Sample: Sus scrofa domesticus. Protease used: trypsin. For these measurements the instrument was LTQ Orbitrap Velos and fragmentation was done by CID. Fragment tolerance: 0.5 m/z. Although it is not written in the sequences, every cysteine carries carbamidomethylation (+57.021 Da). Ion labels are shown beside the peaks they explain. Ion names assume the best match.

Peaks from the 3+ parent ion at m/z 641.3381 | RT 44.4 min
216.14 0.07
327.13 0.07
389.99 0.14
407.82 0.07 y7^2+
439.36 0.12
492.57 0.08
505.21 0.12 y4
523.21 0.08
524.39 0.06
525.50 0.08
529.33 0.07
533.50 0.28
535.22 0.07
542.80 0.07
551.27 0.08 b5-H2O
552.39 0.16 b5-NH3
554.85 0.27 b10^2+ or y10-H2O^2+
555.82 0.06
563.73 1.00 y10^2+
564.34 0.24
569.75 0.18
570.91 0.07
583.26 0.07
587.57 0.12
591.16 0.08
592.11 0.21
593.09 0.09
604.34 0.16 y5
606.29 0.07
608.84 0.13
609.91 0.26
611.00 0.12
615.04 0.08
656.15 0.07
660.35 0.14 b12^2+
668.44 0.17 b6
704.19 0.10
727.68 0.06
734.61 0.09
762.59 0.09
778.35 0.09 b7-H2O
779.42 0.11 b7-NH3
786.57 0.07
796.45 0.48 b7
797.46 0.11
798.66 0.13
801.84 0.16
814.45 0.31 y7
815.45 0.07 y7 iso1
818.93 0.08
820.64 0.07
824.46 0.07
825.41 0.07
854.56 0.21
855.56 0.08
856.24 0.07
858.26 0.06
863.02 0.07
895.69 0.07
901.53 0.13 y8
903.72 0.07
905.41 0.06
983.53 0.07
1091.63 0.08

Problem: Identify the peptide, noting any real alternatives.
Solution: QAQQIVQPQSPLVDSQR, confident, 99%

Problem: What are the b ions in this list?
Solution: b6, b7 and b12.

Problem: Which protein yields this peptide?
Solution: Fibronectin (FN1, A0A8D1VDG8), residues 32 to 48; number of other genes with the same peptide: 10.

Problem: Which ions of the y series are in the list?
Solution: y4, y5, y7, y8 and y10.